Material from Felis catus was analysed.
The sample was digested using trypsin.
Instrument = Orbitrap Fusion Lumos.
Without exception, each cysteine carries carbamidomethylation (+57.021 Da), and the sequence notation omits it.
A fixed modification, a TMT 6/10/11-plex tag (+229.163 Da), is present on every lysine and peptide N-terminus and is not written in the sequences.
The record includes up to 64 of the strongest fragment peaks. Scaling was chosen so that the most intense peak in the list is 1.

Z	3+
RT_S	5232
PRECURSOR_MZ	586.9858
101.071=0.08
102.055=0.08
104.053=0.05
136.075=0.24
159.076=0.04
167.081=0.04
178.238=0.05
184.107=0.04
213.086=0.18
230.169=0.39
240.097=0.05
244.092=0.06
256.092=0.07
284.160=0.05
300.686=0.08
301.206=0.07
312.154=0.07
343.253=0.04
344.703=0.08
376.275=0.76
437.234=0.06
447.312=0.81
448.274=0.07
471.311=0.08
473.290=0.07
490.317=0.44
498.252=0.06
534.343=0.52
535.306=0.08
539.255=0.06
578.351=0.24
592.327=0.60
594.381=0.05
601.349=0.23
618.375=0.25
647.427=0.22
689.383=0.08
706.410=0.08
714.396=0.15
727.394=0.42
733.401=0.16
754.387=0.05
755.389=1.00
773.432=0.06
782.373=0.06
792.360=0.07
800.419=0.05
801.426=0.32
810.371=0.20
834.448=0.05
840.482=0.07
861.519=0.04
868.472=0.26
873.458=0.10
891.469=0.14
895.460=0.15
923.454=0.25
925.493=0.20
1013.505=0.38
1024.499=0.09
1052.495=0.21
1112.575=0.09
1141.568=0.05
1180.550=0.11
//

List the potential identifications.
AFSGYLGTDQNK (confidence 0.99)

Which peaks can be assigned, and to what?
* 101.071 = immonium Q
* 136.075 = immonium Y
* 159.076 = internal GT
* 230.169 = tag ion
* 244.092 = internal DQ
* 301.206 = b1
* 376.275 = y1
* 437.234 = y6-H2O++
* 448.274 = b2
* 473.290 = y2-NH3
* 490.317 = y2
* 535.306 = b3
* 592.327 = b4
* 601.349 = y3-NH3
* 618.375 = y3
* 727.394 = a5
* 733.401 = y4
* 755.389 = b5
* 834.448 = y5
* 840.482 = a6
* 868.472 = b6
* 873.458 = y6-H2O
* 891.469 = y6
* 925.493 = b7
* 1141.568 = b9